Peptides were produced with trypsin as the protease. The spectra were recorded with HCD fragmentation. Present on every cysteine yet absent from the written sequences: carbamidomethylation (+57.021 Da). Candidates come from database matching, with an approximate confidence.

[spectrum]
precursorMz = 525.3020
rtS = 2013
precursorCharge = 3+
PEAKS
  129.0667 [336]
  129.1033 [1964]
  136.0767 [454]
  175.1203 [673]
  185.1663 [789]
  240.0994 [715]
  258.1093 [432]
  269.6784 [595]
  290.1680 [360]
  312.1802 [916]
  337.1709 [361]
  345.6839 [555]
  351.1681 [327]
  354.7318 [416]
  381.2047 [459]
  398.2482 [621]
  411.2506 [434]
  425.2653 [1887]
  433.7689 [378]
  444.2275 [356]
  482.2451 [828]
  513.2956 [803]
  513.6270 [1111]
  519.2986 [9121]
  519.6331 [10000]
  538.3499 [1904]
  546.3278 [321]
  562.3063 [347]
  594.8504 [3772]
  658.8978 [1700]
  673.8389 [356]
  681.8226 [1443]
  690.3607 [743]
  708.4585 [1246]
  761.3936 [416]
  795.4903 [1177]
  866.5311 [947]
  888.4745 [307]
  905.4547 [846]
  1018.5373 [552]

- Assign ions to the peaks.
  - y1, 175.1203
- b2-H2O, 240.0994
- b2, 258.1093
- y4²⁺, 269.6784
- y2, 312.1802
- b6-H2O²⁺, 345.6839
- y6²⁺, 354.7318
- b7-H2O²⁺, 381.2047
- y7²⁺, 398.2482
- y3, 425.2653
- y8²⁺, 433.7689
- prec-H2O³⁺, 519.2986
- prec-H2O³⁺ iso1, 519.6331
- y4, 538.3499
- y10²⁺, 546.3278
- b5-H2O, 562.3063
- y11²⁺, 594.8504
- y12²⁺, 658.8978
- b6-H2O, 690.3607
- y6, 708.4585
- b7-H2O, 761.3936
- y7, 795.4903
- y8, 866.5311
- b9-H2O, 905.4547
- b10-H2O, 1018.5373

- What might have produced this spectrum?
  {"EQKPPQASGLLLHR": "99%"}

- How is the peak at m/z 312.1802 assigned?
  The peak at m/z 312.1802 is assigned to y2, which represents the last 2 residues (HR), charge 1+.

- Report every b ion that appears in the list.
  b2.